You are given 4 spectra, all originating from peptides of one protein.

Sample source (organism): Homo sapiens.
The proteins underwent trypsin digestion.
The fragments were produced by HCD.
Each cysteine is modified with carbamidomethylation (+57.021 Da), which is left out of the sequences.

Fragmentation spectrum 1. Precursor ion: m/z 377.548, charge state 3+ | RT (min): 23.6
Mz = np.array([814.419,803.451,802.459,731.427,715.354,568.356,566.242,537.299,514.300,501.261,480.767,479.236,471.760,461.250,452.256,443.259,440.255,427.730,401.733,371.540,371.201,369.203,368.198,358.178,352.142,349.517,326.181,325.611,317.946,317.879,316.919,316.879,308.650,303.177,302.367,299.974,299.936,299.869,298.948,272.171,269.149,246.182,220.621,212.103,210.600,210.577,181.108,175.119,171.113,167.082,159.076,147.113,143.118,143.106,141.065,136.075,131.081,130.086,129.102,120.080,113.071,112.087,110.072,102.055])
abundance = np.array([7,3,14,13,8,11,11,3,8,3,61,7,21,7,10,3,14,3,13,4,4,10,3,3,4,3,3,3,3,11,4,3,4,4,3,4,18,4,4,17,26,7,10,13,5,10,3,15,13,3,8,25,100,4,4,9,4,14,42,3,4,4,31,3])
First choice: GIGTAYKGHVK 99%
Matched peaks:
110.072  immonium H
129.102  y1-H2O
130.086  y1-NH3
131.081  int(GT-CO)
136.075  immonium Y
141.065  int(GT-H2O)
143.118  a2
147.113  y1
159.076  int(GT)
171.113  b2
246.182  y2
371.540  precursor-H2O^3
401.733  y7^2
452.256  y8^2
471.760  y9-H2O^2
480.767  y9^2
568.356  y5
731.427  y6
802.459  y7

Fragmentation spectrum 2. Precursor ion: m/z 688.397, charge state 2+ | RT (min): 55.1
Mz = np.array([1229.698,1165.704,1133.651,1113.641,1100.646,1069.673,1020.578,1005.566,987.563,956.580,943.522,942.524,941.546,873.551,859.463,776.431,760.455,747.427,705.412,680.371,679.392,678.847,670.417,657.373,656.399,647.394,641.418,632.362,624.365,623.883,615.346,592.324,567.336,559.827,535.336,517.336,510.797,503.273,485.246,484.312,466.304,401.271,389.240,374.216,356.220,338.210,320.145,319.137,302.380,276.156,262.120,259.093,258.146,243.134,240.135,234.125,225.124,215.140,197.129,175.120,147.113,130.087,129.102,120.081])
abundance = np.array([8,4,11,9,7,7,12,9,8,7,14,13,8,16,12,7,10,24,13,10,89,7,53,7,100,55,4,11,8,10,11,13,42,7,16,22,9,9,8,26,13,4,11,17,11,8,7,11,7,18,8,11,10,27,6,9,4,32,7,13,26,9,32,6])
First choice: EILM[+15.9949]LKDKLEK 99%
Matched peaks:
129.102  y1-H2O
130.087  y1-NH3
147.113  y1
215.140  a2
225.124  b2-H2O
243.134  b2
258.146  y2-H2O
276.156  y2
338.210  b3-H2O
356.220  b3
389.240  y3
485.246  b4-H2O
510.797  y8^2
517.336  y4
535.336  y9-CH4SO^2
567.336  y9^2
615.346  b10^2
623.883  y10^2
632.362  y5
656.399  precursor-CH4SO^2
679.392  precursor-H2O^2
760.455  y6
859.463  b7
873.551  y7
956.580  y8-CH4SO
987.563  b8
1020.578  y8
1100.646  b9
1133.651  y9
1229.698  b10

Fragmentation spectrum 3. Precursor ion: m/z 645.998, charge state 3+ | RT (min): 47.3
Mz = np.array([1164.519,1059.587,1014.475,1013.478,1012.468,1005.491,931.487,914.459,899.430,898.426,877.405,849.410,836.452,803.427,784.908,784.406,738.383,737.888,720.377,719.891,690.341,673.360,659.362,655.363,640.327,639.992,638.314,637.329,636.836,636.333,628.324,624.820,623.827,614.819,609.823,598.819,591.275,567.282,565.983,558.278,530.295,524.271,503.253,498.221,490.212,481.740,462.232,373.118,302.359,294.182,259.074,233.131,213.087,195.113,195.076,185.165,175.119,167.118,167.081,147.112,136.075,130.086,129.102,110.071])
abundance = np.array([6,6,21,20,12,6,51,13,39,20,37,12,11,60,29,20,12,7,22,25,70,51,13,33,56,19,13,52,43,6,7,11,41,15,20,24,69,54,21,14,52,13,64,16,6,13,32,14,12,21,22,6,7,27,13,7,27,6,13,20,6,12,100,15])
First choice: [-17.0265]-QEKEELHKQLVEASER 99%
Matched peaks:
110.071  immonium H
175.119  y1
213.087  a2
462.232  y4
498.221  b4
503.253  b8^2
530.295  y9^2
558.278  b9-H2O^2
567.282  b9^2
591.275  y5
598.819  y10^2
614.819  b10-H2O^2
623.827  b10^2
639.992  precursor-H2O^3
640.327  precursor-NH3^3
655.363  y11^2
673.360  b11^2
690.341  y6
719.891  y12^2
737.888  b12^2
784.406  y13^2
784.908  y13^2 iso1
803.427  y7
849.410  a7
877.405  b7
914.459  y8-NH3
931.487  y8
1005.491  b8
1059.587  y9

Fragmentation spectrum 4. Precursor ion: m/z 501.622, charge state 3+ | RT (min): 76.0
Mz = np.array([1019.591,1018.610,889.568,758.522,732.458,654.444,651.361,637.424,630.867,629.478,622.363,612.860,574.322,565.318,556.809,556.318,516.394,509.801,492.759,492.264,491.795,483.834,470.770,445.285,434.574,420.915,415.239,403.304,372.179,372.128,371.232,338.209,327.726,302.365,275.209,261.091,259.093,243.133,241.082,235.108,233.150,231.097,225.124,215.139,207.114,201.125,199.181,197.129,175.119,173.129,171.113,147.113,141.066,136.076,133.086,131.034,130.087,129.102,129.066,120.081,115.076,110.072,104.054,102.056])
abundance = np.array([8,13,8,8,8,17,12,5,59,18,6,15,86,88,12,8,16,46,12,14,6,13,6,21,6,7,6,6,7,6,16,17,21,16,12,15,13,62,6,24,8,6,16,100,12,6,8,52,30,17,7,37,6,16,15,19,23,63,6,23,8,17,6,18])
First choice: ELLEEMEILKKK 99%
Matched peaks:
102.056  a1
104.054  immonium M
129.102  y1-H2O
130.087  y1-NH3
147.113  y1
215.139  a2
225.124  b2-H2O
231.097  int(EE-CO)
241.082  int(EE-H2O)
243.133  b2
259.093  int(EE)
261.091  int(EM)
275.209  y2
338.209  b3-H2O
372.179  int(LEE)
403.304  y3
420.915  y10^3
445.285  y7^2
509.801  y8^2
516.394  y4
565.318  y9-H2O^2
574.322  y9^2
622.363  y10-NH3^2
629.478  y5
630.867  y10^2
758.522  y6
889.568  y7
1018.610  y8

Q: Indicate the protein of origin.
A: Serine/threonine-protein kinase MRCK beta (CDC42BPB, Q9Y5S2).